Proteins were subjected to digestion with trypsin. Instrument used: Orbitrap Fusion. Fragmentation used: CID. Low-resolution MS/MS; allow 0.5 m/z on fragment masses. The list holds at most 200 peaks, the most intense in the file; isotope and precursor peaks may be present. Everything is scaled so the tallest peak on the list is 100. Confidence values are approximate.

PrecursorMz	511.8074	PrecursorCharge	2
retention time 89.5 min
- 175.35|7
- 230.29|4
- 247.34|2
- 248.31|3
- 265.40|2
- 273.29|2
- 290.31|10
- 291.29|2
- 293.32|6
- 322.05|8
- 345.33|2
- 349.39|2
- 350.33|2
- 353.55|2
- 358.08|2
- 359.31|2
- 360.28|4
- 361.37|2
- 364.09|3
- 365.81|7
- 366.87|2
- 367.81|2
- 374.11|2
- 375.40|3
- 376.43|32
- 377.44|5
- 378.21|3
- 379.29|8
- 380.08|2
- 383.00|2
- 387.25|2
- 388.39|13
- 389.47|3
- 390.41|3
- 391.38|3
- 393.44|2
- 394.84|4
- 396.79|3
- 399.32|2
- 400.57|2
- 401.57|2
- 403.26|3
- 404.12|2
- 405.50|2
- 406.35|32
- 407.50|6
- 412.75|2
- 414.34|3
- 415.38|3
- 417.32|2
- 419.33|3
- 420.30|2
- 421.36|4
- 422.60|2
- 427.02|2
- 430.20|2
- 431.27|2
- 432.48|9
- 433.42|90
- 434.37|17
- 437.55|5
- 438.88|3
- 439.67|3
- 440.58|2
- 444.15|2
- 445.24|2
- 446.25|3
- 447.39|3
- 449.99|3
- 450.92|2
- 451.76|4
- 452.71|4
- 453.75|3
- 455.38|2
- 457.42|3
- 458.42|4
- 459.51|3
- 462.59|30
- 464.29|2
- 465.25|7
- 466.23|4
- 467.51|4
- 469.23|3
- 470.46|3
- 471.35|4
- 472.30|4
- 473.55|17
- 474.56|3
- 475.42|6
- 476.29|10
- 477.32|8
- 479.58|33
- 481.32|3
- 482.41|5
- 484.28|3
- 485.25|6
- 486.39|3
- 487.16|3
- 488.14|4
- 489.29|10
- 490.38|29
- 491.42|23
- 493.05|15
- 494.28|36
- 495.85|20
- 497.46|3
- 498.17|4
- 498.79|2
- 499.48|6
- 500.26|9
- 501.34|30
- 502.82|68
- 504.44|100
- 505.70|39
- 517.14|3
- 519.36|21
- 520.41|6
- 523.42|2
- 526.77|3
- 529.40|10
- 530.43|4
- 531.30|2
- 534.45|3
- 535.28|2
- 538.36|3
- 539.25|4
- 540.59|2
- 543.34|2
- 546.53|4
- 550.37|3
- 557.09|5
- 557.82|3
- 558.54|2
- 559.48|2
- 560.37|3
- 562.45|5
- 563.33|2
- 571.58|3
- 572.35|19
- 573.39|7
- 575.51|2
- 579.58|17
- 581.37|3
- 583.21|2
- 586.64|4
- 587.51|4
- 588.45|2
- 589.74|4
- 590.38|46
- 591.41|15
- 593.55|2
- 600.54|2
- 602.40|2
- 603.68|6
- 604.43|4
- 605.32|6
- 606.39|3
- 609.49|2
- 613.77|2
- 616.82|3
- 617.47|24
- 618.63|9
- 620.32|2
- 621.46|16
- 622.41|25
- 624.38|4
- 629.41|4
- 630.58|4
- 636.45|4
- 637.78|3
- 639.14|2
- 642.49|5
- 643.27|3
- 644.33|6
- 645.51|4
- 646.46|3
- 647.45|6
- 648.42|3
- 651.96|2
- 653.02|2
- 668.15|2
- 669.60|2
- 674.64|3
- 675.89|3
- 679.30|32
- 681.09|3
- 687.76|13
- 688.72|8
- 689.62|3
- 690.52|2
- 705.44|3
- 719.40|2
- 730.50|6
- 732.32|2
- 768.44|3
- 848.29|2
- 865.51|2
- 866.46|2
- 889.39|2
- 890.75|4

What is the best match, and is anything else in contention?
EYLIAGK(+229.16) - 95%

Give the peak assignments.
  376.43 y1
  377.44 y1 isotope
  388.39 b3-H2O
  389.47 b3-H2O isotope
  406.35 b3
  407.50 b3 isotope
  433.42 y2
  434.37 y2 isotope
  501.34 b4-H2O
  502.82 precursor-H2O 2+
  504.44 y3
  519.36 b4
  520.41 b4 isotope
  572.35 b5-H2O
  573.39 b5-H2O isotope
  590.38 b5
  591.41 b5 isotope
  617.47 y4
  618.63 y4 isotope
  629.41 b6-H2O
  647.45 b6
  648.42 b6 isotope

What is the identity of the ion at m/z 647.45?
m/z 647.45 is assigned as b6, that is, the first 6 residues (EYLIAG), charge 1+.

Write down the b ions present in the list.
b3, b4, b5 and b6.

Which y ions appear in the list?
y1, y2, y3 and y4.